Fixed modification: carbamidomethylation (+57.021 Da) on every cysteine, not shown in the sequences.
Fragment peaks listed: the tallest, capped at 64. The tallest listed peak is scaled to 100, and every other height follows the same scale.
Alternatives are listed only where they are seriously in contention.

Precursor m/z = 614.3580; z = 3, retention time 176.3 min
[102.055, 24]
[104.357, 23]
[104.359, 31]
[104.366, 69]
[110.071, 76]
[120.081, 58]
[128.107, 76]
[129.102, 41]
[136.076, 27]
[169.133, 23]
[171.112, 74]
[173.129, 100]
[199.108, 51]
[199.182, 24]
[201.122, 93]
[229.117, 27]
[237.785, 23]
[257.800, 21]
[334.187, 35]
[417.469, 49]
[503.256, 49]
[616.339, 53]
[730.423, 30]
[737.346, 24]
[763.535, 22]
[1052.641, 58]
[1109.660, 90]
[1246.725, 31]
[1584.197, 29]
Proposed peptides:
1. VTPTPVHGPLLLLAQER 90%
PTMs: none; Chemical formula: C84H141N23O23; Monoisotopic mass: 1840.0571 Da; Share of listed intensity explained: 55%; Cleavages seen: 6 of 16; Precursor neutral mass: 1840.052 Da
Peak identities: y4 503.256, y5 616.339, y9 1052.641, y10 1109.660, y11 1246.725, b2 201.122, a2 173.129, internal TP-CO 171.112, internal TP 199.108, internal PVH 334.187, immonium E 102.055, immonium H 110.071

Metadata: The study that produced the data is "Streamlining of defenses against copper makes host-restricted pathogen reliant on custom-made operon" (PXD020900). Organism of origin: Bordetella bronchiseptica. Sample details: material: cells; medium: Stainer-Scholte medium. Peptides were produced with trypsin as the protease. Spectra from Q Exactive.